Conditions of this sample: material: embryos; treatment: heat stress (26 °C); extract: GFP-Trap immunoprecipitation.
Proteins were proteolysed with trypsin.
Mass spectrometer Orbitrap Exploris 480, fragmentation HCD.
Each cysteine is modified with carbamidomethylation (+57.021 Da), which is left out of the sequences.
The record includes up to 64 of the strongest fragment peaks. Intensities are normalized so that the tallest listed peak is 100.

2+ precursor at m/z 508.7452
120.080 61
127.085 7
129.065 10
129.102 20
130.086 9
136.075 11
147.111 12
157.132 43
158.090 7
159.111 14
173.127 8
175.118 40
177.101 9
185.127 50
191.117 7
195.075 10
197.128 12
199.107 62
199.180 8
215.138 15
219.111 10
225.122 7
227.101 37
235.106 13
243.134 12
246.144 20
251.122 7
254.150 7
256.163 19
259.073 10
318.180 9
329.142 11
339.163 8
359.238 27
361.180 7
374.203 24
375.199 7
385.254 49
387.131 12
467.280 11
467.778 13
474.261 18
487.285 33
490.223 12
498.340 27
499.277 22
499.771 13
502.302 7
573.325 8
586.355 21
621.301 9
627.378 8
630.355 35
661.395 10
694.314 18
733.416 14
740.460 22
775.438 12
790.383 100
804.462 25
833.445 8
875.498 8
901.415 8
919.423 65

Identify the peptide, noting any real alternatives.
PECGVDALR (prob. 99%)

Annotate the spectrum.
158.09 is y1-NH3, 175.12 is y1, 199.11 is a2, 227.10 is b2, 359.24 is y3, 387.13 is b3, 474.26 is y4, 630.36 is y6, 790.38 is y7, 901.42 is y8-H2O, 919.42 is y8

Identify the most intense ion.
The peak at m/z 790.383 comes from y7, that is, the last 7 residues (CGVDALR), charge 1+.